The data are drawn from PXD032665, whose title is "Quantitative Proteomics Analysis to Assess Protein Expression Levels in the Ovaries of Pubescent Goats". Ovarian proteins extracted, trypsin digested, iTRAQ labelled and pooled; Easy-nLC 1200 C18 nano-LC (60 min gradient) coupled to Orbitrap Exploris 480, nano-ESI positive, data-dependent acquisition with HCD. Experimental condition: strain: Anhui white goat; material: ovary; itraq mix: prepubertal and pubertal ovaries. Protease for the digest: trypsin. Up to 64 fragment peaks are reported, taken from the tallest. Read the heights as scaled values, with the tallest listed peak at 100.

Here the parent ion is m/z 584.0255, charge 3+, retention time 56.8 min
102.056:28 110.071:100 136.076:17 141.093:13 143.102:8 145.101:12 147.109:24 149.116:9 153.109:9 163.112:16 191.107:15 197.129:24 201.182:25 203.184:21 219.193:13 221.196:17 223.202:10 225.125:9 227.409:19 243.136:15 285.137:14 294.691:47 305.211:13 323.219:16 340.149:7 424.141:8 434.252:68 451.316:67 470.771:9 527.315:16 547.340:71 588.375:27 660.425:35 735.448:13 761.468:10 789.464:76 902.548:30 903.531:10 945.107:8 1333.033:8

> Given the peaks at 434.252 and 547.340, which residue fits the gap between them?
The residue matching the gap of 113.088 is leucine or isoleucine (L/I), residue mass 113.084.

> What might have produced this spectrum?
[iTRAQ8plex]-EIIELLFHK[iTRAQ8plex]
Estimated confidence: 99%

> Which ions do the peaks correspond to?
immonium E = 102.056; immonium H = 110.071; internal IE-H2O = 225.125; internal IE = 243.136; y2²⁺ = 294.691; cleaved tag = 305.211; b1 = 434.252; y1 = 451.316; b2 = 547.340; y2 = 588.375; b3 = 660.425; y3 = 735.448; a4 = 761.468; b4 = 789.464; b5 = 902.548

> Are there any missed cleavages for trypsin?
No, none.

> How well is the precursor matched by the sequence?
Using the theoretical m/z of 584.0289, one obtains an error of -5.9 ppm.

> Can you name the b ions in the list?
b1, b2, b3, b4 and b5.